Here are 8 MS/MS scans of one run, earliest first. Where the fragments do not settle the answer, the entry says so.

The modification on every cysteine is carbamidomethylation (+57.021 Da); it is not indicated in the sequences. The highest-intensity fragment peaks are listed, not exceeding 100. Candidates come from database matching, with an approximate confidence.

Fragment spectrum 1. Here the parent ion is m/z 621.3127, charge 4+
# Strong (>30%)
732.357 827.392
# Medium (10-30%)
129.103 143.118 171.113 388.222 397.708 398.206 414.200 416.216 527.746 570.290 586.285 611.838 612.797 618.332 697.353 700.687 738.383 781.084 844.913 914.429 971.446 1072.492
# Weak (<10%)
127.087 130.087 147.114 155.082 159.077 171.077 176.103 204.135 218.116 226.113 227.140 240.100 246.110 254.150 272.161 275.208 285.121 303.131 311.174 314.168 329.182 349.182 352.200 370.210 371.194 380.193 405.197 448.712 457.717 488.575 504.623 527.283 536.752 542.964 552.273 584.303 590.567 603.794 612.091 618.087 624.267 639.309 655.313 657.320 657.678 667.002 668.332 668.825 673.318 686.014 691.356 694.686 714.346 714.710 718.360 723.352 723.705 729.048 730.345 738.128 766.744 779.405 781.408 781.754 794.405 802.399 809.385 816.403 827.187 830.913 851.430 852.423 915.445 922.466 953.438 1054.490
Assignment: GPRGETGPAGRP[Oxidation]GEAGPAGPP[Oxidation]GPPGEK
ID confidence: more likely than not, 65%
Not ruled out: GPRGETGP[Oxidation]AGRPGEAGPAGPP[Oxidation]GPPGEK - less likely, 5%; other - less likely, 30%
These differ only in where the modification sits.
Matched peaks under the best match:
147.114	y1
527.283	y5
584.303	y6
697.353	y7
349.182	y7(2+)
794.405	y8
397.708	y8(2+)
851.430	y9
922.466	y10
155.082	b2
655.313	b7
668.332	b14(2+)
732.357	b16(2+)
488.575	b16(3+)
816.403	b18(2+)
844.913	b19(2+)
129.103	y1-18
130.087	y1-17
723.352	b16-18(2+)
127.087	a2

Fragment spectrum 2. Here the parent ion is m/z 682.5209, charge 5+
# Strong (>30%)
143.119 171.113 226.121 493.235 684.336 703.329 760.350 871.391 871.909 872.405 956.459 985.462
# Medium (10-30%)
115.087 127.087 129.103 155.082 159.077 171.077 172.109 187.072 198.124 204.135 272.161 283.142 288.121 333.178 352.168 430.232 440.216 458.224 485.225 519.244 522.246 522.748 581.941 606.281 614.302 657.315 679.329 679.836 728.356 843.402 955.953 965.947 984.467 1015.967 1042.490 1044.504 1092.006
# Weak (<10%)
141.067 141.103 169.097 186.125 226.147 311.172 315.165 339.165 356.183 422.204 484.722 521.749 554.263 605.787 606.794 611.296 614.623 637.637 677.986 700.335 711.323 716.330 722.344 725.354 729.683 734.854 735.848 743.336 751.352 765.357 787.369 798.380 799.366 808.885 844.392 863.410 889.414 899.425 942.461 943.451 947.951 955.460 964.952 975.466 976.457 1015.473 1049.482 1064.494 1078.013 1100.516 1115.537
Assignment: GLTGEP[Oxidation]GPAGSKGETGSKGEP[Oxidation]GSAGPAGPQGPSGEEGK
ID confidence: less likely, 25%
Not ruled out: GLTGEP[Oxidation]GPAGSKGETGSKGEPGSAGP[Oxidation]AGPQGPSGEEGK - less likely, 10%; other - more likely than not, 65%
These differ only in where the modification sits.
Matched peaks under the best match:
204.135	y2
333.178	y3
519.244	y5
606.281	y6
703.329	y7
352.168	y7(2+)
760.350	y8
985.462	y10
493.235	y10(2+)
1042.490	y11
521.749	y11(2+)
605.787	y13(2+)
798.380	y18(2+)
955.460	y21(2+)
1078.013	y24(2+)
984.467	y33(3+)
171.113	b2
272.161	b3
458.224	b5
725.354	b8
129.103	y1-18
186.125	y2-18
315.165	y3-18
871.391	y9-17
484.722	y10-17(2+)
311.172	b4-18
440.216	b5-18
143.119	a2
430.232	a5
127.087	internal GP-28
141.067	internal TG-18
141.103	internal PA-28
155.082	internal GP
159.077	internal TG
169.097	internal PA
171.077	internal P[Oxidation]G
187.072	internal GE
198.124	internal PQ-28
226.121	internal PQ
283.142	internal GPQ
288.121	internal TGE
955.953	y21(2+) M+1

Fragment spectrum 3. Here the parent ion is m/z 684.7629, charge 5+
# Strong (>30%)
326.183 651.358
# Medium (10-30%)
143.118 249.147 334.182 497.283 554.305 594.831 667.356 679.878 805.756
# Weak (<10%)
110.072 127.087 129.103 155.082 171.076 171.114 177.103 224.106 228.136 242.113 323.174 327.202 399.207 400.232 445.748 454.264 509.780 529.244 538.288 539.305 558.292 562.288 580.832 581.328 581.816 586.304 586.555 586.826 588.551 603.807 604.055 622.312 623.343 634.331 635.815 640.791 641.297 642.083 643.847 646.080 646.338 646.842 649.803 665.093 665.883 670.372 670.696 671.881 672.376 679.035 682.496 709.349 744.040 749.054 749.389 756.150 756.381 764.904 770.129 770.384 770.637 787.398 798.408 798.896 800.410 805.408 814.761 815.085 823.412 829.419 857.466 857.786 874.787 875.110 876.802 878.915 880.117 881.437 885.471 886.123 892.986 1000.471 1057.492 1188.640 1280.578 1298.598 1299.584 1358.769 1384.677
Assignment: GLP[Oxidation]GLKGHNGLQGLP[Oxidation]GIAGHHGEQGPSGIPGPAGPR
ID confidence: less likely, 35%
Not ruled out: other - more likely than not, 65%
Matched peaks:
400.232	y4
497.283	y5
249.147	y5(2+)
554.305	y6
651.358	y7
326.183	y7(2+)
787.398	y25(3+)
171.114	b2
454.264	b5
445.748	b9(2+)
1188.640	b12
594.831	b12(2+)
623.343	b13(2+)
1358.769	b14
679.878	b14(2+)
764.904	b16(2+)
885.471	b19(2+)
744.040	b23(3+)
805.756	b25(3+)
886.123	b28(3+)
634.331	y7-17
881.437	y19-17(2+)
323.174	b4-18
586.304	b12-17(2+)
143.118	a2
127.087	internal GP-28
155.082	internal GP
171.076	internal P[Oxidation]G
242.113	internal GPS
110.072	H immonium

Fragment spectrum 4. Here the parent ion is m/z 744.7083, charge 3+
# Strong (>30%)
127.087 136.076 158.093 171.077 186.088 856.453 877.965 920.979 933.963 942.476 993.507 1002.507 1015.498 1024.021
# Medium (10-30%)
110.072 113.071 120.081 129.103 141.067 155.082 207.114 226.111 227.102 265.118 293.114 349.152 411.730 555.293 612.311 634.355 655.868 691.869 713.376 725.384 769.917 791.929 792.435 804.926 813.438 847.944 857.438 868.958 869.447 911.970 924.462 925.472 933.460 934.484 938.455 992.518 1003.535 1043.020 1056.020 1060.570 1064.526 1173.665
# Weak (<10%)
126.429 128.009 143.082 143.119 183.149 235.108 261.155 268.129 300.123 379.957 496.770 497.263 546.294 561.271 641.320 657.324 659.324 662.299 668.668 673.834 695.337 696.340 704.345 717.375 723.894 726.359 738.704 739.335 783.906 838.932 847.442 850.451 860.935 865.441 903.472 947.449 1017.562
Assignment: NAYEESLDHLETLK[Carbamyl]RENK
ID confidence: more likely than not, 75%
Not ruled out: other - less likely, 25%
Matched peaks:
261.155	y2
546.294	y4
1060.570	y8
1173.665	y9
655.868	y10(2+)
713.376	y11(2+)
769.917	y12(2+)
813.438	y13(2+)
877.965	y14(2+)
942.476	y15(2+)
1024.021	y16(2+)
186.088	b2
349.152	b3
129.103	y1-18
804.926	y13-17(2+)
868.958	y14-18(2+)
869.447	y14-17(2+)
933.460	y15-18(2+)
933.963	y15-17(2+)
1015.498	y16-17(2+)
158.093	a2
738.704	precursor-18(3+)
110.072	H immonium
136.076	Y immonium

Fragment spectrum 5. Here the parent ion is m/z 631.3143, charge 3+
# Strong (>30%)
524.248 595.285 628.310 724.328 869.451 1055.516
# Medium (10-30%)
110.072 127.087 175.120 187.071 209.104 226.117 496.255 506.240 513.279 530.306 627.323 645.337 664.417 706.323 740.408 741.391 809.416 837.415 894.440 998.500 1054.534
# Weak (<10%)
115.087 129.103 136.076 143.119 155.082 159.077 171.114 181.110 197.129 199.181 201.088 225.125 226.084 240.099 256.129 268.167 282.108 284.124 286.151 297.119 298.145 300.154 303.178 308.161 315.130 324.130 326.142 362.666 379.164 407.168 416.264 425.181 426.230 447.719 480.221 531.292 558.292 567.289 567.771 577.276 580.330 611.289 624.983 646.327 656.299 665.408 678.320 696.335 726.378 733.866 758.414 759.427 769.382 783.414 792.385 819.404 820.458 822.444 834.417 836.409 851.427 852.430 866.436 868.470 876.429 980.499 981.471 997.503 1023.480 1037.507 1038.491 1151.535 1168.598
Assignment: no reliable match

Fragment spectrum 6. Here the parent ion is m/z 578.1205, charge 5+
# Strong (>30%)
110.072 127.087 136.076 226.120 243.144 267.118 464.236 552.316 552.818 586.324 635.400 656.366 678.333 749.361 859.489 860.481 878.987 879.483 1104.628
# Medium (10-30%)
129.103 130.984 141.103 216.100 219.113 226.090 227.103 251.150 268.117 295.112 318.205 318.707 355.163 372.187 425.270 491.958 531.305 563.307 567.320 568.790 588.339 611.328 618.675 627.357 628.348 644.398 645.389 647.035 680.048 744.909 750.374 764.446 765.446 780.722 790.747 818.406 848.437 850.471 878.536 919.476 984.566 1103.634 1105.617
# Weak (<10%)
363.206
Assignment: HIFNVKVLDRPGPPEGPLAVADVTSEK isolated at M+1
ID confidence: highly likely, 90%
Not ruled out: none close
Mods: none | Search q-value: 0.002 | From protein: Titin (TTN, A0ABM5EUM0) | Residues: 23619-23645 | Protein's organism: Pogona vitticeps | Order not fixed by the main ion series: H1-I2, F3-V5, K6-P13, P14-E15, T24-K27
Matched peaks:
464.236	y4
563.307	y5
678.333	y6
749.361	y7
848.437	y8
919.476	y9
251.150	b2
611.328	b5
491.958	b13(3+)
850.471	b15(2+)
567.320	b15(3+)
878.987	b16(2+)
586.324	b16(3+)
618.675	b17(3+)
656.366	b18(3+)
680.048	b19(3+)
1104.628	b21(2+)
129.103	y1-18
110.072	H immonium
879.483	b16(2+) M+1

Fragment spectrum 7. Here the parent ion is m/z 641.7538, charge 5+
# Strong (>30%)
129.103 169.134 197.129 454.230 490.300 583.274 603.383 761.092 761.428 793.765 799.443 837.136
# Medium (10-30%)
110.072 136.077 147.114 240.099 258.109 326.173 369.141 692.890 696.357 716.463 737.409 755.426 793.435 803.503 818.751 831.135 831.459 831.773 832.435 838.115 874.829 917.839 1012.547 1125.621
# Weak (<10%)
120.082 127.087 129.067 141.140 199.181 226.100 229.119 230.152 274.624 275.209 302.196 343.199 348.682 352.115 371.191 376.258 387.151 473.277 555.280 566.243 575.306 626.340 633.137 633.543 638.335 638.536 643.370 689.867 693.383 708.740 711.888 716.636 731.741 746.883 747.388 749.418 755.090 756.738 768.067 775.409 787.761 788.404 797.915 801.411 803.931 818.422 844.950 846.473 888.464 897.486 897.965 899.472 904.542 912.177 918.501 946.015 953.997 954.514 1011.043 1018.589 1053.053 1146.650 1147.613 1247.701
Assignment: [Delta:H(2)C(2)]-VAEQELLDASERVQLLHTQNTSLINTKK
ID confidence: highly likely, 90%
Not ruled out: none close
Mods: an acetaldehyde adduct on the N-terminus | Precursor mass error: +5.5 ppm | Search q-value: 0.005 | Order not fixed by the main ion series: V1-A2, S10-Q14
Matched peaks:
147.114	y1
275.209	y2
376.258	y3
490.300	y4
603.383	y5
302.196	y5(2+)
716.463	y6
803.503	y7
904.542	y8
1018.589	y9
1146.650	y10
1247.701	y11
692.890	y12(2+)
749.418	y13(2+)
737.409	y19(3+)
761.092	y20(3+)
799.443	y21(3+)
837.136	y22(3+)
874.829	y23(3+)
917.839	y24(3+)
197.129	b2
326.173	b3
454.230	b4
583.274	b5
696.357	b6
797.915	b14(2+)
801.411	b21(3+)
129.103	y1-18
473.277	y4-17
566.243	b5-17
169.134	a2
555.280	a5
638.335	precursor-17(5+)
229.119	internal LD
230.152	internal TK
240.099	internal EQ-18
258.109	internal EQ
369.141	internal EQE-18
371.191	internal QEL
387.151	internal EQE
110.072	H immonium
638.536	precursor-17(5+) M+1
761.428	y20(3+) M+1

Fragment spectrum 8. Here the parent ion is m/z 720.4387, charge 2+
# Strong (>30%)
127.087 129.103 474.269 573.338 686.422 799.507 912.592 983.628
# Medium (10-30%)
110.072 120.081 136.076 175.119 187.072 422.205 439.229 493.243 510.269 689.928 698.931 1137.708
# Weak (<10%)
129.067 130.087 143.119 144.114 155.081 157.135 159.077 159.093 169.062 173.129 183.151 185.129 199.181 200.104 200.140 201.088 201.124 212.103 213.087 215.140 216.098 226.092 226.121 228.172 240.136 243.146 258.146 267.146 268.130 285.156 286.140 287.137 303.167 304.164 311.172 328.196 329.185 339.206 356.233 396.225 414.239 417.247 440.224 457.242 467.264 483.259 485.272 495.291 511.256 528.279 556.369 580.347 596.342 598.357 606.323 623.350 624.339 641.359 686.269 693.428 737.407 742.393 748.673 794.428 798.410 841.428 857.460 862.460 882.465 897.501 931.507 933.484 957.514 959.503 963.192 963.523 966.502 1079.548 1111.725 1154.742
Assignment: EGVK[Carbamyl]ALILVGLER
ID confidence: highly likely, 90%
Not ruled out: none close
Mods: carbamylation on K4 | Precursor mass error: +8.4 ppm | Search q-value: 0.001 | Order not fixed by the main ion series: E1-G2
Matched peaks:
175.119	y1
304.164	y2
417.247	y3
474.269	y4
573.338	y5
686.422	y6
799.507	y7
912.592	y8
983.628	y9
187.072	b2
286.140	b3
457.242	b4
528.279	b5
641.359	b6
287.137	y2-17
1137.708	y10-17
169.062	b2-18
268.130	b3-18
439.229	b4-18
510.269	b5-18
511.256	b5-17
623.350	b6-18
624.339	b6-17
159.077	a2
258.146	a3
157.135	internal AL-28
185.129	internal AL
243.146	internal K[Carbamyl]A
328.196	internal GVK[Carbamyl]
356.233	internal K[Carbamyl]AL

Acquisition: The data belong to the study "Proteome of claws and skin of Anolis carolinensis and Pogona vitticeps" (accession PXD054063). The study's record names Anolis carolinensis and Pogona vitticeps. Sample conditions: material: back skin. Proteolysis: trypsin. Spectra were acquired by HCD fragmentation; the instrument was Orbitrap Exploris 480.